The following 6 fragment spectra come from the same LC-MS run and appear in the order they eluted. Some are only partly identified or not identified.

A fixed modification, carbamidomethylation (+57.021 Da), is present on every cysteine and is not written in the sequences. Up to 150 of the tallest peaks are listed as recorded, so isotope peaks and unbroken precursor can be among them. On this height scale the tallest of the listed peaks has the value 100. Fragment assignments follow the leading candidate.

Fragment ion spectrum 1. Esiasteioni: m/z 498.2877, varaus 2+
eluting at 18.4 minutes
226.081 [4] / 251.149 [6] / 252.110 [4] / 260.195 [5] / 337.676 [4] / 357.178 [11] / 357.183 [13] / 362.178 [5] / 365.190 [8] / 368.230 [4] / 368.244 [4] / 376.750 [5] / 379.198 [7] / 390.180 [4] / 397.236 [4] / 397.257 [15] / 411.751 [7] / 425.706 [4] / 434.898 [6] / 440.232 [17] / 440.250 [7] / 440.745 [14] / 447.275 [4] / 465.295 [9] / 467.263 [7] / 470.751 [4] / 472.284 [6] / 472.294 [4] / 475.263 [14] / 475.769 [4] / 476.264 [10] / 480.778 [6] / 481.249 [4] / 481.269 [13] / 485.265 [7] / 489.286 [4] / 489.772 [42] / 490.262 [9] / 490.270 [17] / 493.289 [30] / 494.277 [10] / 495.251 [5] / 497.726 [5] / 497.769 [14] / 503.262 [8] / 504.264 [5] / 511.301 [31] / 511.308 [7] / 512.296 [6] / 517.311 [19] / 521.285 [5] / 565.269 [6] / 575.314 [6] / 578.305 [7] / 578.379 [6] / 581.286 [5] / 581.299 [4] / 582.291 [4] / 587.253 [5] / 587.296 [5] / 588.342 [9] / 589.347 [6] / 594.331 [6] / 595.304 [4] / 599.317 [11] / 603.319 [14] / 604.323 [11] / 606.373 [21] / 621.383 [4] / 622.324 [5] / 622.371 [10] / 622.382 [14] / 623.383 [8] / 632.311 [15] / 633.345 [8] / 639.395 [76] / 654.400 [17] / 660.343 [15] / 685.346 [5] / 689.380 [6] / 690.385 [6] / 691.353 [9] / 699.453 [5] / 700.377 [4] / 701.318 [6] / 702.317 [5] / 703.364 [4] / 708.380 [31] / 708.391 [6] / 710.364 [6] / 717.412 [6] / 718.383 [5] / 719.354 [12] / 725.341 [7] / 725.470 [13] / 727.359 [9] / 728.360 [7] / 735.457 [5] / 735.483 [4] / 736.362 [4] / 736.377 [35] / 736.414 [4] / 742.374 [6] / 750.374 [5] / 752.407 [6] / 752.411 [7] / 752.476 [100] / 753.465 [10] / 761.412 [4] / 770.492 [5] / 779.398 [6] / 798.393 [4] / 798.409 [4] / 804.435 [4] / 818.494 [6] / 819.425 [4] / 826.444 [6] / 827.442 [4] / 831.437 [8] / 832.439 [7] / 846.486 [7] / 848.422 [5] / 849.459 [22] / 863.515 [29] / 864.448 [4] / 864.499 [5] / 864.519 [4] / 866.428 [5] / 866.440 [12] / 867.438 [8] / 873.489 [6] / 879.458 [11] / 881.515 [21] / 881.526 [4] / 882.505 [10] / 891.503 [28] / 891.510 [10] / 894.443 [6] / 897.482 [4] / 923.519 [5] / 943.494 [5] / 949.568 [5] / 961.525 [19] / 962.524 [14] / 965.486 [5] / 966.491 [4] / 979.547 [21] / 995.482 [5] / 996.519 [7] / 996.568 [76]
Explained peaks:
  260.195 y2+
  397.257 y3+
  511.301 y4+
  639.395 y5+
  752.476 y6+
  881.515 y7+
  357.178 b3+
  599.317 b5+
  736.377 b6+
  849.459 b7+
  493.289 y4-H2O+
  494.277 y4-NH3+
  622.371 y5-NH3+
  735.457 y6-NH3+
  368.230 y6-NH3++
  863.515 y7-H2O+
  864.499 y7-NH3+
  226.081 b2-H2O+
  467.263 b4-H2O+
  581.299 b5-H2O+
  719.354 b6-NH3+
  708.380 a6+
  489.286 p-H2O++
  489.772 p-NH3++
  490.270 p-NH3++ isotope
  864.519 y7-H2O+ isotope
Top candidate: NELKNHLK
Conf.: 0.99
Error: +4.9 ppm; Intensity explained: 36%; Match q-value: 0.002; Species: Chryseobacterium nematophagum; Peptide ends: one end was not made by the enzyme

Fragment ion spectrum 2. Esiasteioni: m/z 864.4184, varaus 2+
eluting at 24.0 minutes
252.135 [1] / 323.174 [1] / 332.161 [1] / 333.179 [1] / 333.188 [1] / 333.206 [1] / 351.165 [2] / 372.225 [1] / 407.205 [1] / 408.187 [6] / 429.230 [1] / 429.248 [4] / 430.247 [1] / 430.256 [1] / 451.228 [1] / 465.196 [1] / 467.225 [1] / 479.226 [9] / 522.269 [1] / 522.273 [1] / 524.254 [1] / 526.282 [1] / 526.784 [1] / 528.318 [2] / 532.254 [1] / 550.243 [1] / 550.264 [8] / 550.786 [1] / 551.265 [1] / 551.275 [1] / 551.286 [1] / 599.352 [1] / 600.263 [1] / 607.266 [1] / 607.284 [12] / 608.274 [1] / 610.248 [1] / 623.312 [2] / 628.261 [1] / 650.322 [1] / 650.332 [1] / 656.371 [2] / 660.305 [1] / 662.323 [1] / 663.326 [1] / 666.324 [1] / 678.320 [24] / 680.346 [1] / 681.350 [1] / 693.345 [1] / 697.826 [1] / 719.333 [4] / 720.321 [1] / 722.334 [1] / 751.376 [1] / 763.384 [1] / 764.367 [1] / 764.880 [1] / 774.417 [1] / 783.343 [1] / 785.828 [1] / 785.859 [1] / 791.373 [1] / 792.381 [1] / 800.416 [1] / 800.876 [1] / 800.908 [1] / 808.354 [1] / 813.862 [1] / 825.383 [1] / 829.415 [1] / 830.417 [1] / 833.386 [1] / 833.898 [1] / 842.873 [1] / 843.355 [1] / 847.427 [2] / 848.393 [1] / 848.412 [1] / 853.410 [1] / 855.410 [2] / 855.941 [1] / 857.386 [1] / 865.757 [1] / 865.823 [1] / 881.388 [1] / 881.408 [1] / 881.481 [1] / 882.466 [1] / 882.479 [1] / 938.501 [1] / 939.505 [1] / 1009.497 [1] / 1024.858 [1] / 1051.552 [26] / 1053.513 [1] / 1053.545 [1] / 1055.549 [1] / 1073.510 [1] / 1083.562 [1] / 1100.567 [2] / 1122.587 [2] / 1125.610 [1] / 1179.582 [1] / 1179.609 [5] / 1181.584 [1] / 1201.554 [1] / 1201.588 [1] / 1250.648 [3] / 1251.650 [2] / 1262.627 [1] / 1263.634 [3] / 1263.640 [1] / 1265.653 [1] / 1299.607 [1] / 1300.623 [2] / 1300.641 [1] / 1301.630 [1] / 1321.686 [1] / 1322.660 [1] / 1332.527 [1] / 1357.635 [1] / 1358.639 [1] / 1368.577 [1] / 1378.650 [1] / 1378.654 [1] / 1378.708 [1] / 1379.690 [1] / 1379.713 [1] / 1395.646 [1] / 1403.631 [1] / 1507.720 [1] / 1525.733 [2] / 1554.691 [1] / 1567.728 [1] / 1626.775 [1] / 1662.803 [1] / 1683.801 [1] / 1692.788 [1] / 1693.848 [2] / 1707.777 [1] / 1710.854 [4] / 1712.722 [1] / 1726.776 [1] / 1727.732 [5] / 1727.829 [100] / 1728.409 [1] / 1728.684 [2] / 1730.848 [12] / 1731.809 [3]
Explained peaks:
  333.188 y3+
  719.333 y7+
  847.427 y8+
  522.273 y10++
  1100.567 y11+
  550.786 y11++
  1263.634 y12+
  1378.650 y13+
  1525.733 y14+
  1626.775 y15+
  465.196 b4+
  628.261 b5+
  881.408 b8+
  1009.497 b9+
  1395.646 b13+
  829.415 y8-H2O+
  623.312 y12-H2O++
  1507.720 y14-H2O+
  332.161 b3-H2O+
  610.248 b5-H2O+
  600.263 a5+
  853.410 a8+
  855.410 p-H2O++
  1727.829 p+
  551.286 y11++ isotope
  830.417 y8-H2O+ isotope
Top candidate: TTFDYGT(-18.01)IKPSSDGTR
Conf.: 0.35

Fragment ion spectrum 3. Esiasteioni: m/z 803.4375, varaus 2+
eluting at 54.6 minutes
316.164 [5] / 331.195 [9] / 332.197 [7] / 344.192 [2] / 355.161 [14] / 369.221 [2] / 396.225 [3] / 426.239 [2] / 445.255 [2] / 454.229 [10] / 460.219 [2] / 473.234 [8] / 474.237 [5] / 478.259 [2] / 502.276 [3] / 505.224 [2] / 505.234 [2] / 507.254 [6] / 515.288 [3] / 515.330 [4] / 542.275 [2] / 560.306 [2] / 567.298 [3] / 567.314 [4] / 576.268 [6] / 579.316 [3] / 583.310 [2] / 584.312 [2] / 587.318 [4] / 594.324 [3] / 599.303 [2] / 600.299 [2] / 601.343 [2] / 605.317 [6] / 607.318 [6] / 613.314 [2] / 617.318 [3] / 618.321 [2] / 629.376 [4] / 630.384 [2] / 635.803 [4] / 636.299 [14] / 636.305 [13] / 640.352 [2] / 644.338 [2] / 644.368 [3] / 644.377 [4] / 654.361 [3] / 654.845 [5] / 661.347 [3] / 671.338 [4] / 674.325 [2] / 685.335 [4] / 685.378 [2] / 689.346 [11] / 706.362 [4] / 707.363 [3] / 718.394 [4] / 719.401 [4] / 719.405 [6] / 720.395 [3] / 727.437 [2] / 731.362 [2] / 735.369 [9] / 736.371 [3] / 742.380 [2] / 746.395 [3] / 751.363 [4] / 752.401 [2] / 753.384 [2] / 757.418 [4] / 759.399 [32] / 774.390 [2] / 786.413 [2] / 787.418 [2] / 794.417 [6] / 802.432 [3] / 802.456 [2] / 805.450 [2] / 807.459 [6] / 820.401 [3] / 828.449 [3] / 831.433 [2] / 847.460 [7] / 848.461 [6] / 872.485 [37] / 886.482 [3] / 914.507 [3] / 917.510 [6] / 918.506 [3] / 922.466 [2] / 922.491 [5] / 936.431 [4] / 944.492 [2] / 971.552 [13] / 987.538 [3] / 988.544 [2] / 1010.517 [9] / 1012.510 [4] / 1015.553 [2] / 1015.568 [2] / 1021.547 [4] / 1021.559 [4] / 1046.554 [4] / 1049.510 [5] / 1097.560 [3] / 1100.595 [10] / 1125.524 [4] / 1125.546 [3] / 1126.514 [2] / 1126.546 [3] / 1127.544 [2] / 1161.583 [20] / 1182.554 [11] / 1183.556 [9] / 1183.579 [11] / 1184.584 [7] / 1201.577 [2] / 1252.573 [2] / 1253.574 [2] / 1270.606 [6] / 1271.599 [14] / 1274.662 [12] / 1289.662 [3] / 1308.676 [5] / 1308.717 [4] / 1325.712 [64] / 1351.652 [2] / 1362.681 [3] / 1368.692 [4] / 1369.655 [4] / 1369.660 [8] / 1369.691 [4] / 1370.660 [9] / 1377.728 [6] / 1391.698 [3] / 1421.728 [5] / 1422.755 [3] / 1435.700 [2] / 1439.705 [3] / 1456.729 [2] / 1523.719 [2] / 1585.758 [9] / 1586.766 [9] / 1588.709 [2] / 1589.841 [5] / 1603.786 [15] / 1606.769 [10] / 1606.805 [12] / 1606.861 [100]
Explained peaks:
  331.195 y3+
  579.316 y5+
  917.510 y8+
  1046.554 y9+
  1161.583 y10+
  1274.662 y11+
  1421.728 y12+
  560.306 b5+
  689.346 b6+
  786.413 y7-H2O+
  671.338 b6-H2O+
  1010.517 b9-NH3+
  794.417 p-H2O++
  787.418 y7-H2O+ isotope
  918.506 y8+ isotope
Top candidate: IAFIDQ(+0.98)LPQFTPSK
Conf.: 0.85
Error: +9.6 ppm; Intensity explained: 11%; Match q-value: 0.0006; Species: Chryseobacterium nematophagum

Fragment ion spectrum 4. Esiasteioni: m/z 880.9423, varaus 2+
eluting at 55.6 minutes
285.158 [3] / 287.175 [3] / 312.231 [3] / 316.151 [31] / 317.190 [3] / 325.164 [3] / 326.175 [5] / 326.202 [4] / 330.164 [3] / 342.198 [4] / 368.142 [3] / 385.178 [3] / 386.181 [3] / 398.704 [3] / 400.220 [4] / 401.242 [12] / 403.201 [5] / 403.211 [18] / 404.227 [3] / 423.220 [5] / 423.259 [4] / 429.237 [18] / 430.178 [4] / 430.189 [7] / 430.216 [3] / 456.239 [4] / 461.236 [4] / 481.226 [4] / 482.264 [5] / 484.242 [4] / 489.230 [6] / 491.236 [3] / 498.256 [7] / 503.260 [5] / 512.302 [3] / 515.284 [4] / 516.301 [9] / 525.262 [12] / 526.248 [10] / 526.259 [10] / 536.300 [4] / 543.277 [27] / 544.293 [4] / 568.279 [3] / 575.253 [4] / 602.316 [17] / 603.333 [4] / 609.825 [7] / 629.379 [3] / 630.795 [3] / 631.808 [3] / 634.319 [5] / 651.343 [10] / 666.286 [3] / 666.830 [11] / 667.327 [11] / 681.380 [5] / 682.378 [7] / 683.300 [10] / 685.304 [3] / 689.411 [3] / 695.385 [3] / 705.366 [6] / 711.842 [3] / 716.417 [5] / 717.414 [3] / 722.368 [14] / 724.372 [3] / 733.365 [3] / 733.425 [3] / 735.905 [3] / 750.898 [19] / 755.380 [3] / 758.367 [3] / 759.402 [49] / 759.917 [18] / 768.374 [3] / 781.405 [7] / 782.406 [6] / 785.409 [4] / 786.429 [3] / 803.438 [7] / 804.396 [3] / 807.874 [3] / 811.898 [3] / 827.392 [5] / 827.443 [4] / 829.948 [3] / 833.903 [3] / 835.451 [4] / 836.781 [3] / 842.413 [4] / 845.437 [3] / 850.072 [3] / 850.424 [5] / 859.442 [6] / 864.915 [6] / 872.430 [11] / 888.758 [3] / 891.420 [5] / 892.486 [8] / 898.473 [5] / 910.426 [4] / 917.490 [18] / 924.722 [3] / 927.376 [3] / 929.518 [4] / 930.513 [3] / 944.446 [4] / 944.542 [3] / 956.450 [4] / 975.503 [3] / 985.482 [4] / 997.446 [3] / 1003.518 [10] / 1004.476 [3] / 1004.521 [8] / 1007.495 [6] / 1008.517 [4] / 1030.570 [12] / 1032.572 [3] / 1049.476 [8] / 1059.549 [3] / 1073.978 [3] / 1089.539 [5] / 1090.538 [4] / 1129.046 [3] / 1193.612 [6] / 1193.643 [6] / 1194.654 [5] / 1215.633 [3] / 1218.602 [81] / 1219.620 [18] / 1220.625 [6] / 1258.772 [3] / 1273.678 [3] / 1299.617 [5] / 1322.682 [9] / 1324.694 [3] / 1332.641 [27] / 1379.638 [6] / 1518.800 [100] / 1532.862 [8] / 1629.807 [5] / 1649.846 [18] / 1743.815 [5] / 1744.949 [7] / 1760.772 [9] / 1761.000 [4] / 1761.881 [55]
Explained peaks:
  423.220 y3+
  536.300 y4+
  651.343 y5+
  722.368 y6+
  835.451 y7+
  892.486 y8+
  1007.495 y9+
  1218.602 y11+
  1332.641 y12+
  666.830 y12++
  316.151 b3+
  429.237 b4+
  543.277 b5+
  634.319 y5-NH3+
  525.262 b5-H2O+
  526.248 b5-NH3+
  401.242 a4+
  515.284 a5+
  872.430 p-NH3++
  667.327 y12++ isotope
Top candidate: SLDINPNN(+0.98)GLADLFEK
Conf.: 0.98
Error: +4.1 ppm; Intensity explained: 26%; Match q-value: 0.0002; Species: Chryseobacterium nematophagum

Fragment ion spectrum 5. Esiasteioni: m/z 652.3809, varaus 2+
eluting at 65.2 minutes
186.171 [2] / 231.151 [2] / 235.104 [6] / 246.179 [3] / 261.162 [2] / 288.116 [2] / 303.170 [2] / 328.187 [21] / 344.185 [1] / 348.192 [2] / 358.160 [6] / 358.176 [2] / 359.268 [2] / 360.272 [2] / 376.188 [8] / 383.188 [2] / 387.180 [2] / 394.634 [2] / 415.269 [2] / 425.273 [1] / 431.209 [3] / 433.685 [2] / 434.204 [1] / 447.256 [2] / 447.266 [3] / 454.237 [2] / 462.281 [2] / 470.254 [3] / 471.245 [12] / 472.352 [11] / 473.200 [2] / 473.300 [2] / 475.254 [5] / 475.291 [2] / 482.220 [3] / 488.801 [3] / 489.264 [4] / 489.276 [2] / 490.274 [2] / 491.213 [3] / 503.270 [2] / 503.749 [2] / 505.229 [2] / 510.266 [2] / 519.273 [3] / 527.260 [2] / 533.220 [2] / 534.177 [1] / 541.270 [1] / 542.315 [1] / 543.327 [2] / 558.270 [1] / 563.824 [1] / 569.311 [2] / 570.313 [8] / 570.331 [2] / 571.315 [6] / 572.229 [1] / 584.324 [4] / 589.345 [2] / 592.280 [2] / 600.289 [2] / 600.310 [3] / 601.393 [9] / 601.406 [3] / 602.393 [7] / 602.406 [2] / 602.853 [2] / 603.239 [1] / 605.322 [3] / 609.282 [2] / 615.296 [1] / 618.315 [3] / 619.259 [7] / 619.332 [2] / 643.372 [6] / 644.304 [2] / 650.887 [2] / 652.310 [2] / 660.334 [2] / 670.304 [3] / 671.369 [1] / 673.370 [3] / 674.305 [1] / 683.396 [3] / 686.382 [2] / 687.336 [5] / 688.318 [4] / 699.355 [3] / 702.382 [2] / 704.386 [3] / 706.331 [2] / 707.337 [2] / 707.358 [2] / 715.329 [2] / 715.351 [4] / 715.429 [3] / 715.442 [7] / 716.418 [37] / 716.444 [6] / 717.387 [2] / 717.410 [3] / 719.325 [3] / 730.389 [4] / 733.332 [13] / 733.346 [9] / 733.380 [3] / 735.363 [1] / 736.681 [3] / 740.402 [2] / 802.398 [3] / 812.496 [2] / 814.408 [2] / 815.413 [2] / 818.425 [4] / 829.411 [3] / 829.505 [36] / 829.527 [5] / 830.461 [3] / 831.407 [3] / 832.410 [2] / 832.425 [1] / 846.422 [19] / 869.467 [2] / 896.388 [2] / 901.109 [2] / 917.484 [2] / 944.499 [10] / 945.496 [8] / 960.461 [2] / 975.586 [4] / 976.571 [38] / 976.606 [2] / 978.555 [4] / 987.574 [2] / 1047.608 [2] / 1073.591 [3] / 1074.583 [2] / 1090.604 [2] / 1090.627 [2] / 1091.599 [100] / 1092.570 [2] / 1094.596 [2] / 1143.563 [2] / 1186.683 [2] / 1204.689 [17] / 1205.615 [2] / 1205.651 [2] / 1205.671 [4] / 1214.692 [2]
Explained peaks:
  246.179 y2+
  359.268 y3+
  472.352 y4+
  601.393 y5+
  716.418 y6+
  829.505 y7+
  976.571 y8+
  1091.599 y9+
  1204.689 y10+
  602.853 y10++
  328.187 b3+
  475.254 b4+
  1073.591 y9-H2O+
  1186.683 y10-H2O+
  570.331 b5-H2O+
  814.408 b7-H2O+
  643.372 p-H2O++
  261.162 int FL
  358.160 int LN(+0.98)E
  376.188 int LDF
  471.245 int LN(+0.98)EL
  491.213 int DFLN(+0.98)
  505.229 int FLN(+0.98)E
  602.393 y5+ isotope
  815.413 b7-H2O+ isotope
Top candidate: VLDFLN(+0.98)ELLVK
Conf.: 0.99
Error: +2.9 ppm; Intensity explained: 49%; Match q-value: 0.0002; Species: Chryseobacterium nematophagum

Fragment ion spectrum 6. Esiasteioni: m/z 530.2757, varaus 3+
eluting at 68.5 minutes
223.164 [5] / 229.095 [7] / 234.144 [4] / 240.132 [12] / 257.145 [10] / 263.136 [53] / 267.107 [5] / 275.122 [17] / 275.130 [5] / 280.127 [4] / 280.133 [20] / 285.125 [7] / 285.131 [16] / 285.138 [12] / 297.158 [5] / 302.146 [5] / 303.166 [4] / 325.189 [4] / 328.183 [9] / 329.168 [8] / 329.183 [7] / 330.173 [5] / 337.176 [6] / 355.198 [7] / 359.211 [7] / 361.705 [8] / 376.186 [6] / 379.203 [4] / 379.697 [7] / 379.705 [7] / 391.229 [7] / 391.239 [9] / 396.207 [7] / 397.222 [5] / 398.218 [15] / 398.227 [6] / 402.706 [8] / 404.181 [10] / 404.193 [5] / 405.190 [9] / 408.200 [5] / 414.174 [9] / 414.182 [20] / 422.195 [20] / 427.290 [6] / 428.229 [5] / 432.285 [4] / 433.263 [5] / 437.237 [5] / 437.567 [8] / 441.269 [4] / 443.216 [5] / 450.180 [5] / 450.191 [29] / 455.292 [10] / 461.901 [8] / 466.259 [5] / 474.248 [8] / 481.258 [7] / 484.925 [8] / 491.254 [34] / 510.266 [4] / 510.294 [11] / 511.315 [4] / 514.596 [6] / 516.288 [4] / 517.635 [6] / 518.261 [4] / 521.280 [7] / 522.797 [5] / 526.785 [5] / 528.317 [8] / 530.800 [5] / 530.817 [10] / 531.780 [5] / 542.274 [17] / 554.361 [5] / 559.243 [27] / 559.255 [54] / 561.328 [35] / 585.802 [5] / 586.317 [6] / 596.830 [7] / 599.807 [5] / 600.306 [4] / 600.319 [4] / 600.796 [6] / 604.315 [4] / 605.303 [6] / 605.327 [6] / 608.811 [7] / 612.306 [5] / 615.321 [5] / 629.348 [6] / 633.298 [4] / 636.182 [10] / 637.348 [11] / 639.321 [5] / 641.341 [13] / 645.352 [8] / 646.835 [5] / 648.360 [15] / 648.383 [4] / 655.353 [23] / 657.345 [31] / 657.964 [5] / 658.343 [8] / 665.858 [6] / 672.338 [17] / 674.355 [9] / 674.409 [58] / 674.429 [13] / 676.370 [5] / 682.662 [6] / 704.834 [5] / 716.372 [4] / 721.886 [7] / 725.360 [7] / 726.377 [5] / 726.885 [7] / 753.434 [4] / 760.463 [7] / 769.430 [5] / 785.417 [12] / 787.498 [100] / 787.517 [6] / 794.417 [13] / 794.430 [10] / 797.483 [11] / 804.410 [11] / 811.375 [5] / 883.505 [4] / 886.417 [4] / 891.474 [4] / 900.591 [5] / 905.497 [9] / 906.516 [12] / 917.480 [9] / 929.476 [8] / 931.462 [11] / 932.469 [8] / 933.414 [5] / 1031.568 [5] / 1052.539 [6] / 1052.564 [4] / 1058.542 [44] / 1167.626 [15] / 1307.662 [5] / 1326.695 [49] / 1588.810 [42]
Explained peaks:
  263.136 y2+
  391.239 y3+
  657.345 y5+
  329.168 y5++
  804.410 y6+
  402.706 y6++
  917.480 y7+
  1167.626 y9+
  726.377 y11++
  275.122 b2+
  422.195 b3+
  559.255 b4+
  280.133 b4++
  672.338 b5+
  785.417 b6+
  599.807 b9++
  1326.695 b10+
  639.321 y5-H2O+
  404.181 b3-H2O+
  355.198 int EKP
  398.218 int FHI
  414.182 int FHE
  542.274 int FHEK
  600.306 b9++ isotope
  658.343 y5+ isotope
  726.885 y11++ isotope
Top candidate: HHFHILFHEKPF
Conf.: 0.99
Error: -2.9 ppm; Intensity explained: 27%; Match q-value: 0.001; Peptide ends: one end was not made by the enzyme

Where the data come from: Sample: Chryseobacterium nematophagum. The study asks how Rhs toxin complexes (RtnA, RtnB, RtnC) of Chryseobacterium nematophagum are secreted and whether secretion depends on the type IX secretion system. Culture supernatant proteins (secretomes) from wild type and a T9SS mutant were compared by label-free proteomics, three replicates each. The protease here was trypsin. Tandem mass spectra were obtained on timsTOF HT.